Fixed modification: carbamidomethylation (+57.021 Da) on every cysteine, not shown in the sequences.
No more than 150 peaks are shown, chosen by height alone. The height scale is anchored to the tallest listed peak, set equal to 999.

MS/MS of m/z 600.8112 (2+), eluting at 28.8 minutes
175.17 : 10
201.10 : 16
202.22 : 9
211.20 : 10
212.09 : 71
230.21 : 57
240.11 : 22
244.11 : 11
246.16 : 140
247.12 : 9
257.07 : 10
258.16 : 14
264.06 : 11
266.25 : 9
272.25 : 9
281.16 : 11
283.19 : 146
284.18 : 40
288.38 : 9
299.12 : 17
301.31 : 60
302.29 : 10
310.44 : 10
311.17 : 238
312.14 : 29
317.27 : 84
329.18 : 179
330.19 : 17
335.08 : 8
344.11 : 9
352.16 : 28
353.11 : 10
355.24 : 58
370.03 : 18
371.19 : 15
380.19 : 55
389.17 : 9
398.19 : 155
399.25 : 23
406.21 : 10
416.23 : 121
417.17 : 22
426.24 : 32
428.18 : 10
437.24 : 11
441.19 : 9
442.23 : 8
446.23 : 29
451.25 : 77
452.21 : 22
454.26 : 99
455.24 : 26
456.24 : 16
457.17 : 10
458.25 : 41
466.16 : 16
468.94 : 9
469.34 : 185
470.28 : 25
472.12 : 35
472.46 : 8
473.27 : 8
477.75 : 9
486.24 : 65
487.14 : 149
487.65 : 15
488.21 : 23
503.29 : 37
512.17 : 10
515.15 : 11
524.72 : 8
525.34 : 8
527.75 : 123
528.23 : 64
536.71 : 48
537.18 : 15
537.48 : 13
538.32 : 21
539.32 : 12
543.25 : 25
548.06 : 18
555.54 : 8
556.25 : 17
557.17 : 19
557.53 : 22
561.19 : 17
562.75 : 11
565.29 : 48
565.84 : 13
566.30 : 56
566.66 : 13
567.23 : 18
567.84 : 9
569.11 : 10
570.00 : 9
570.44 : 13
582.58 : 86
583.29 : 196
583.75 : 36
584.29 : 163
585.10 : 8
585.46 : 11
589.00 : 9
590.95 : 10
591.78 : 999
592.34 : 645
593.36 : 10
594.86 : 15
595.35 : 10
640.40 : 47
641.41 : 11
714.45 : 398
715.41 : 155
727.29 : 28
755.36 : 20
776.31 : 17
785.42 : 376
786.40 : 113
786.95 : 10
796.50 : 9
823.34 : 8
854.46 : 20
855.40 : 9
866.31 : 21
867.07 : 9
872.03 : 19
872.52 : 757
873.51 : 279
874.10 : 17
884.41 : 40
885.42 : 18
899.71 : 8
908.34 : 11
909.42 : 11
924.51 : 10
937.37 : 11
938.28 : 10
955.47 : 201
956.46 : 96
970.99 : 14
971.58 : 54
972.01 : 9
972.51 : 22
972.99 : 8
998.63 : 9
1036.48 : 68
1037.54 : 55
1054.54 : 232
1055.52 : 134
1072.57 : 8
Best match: AGTVSANPGEAVK, 99%
Molecular formula: C50H85N15O19 | Backbone bonds with an ion: 10 of 12 | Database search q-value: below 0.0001
Fragment annotation: 212.09 -> b3-H2O, 230.21 -> b3, 246.16 -> y2, 311.17 -> b4-H2O, 317.27 -> y3, 329.18 -> b4, 398.19 -> b5-H2O, 416.23 -> b5, 417.17 -> b5 isotope, 446.23 -> y4, 469.34 -> b6-H2O, 470.28 -> b6-H2O isotope, 487.14 -> b6, 503.29 -> y5, 527.75 -> y11-H2O^2, 565.29 -> y12^2, 583.29 -> b7-H2O or y6-NH3, 591.78 -> precursor-H2O^2, 714.45 -> y7, 715.41 -> y7 isotope, 785.42 -> y8, 786.40 -> y8 isotope, 872.52 -> y9, 873.51 -> y9 isotope, 884.41 -> b10, 885.42 -> b10 isotope, 955.47 -> b11, 956.46 -> b11 isotope, 971.58 -> y10, 1036.48 -> b12-H2O, 1054.54 -> b12

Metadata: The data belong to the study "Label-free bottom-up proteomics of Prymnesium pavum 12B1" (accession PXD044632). The sample under study is from Prymnesium parvum. The sample: strain: 12B1; material: lyophilized cell pellet; extract: tryptic peptides (urea/SDS lysate). The digest was prepared with trypsin. Mass spectrometer Orbitrap Fusion, fragmentation CID. The fragment scans are low resolution (about ±0.5 m/z).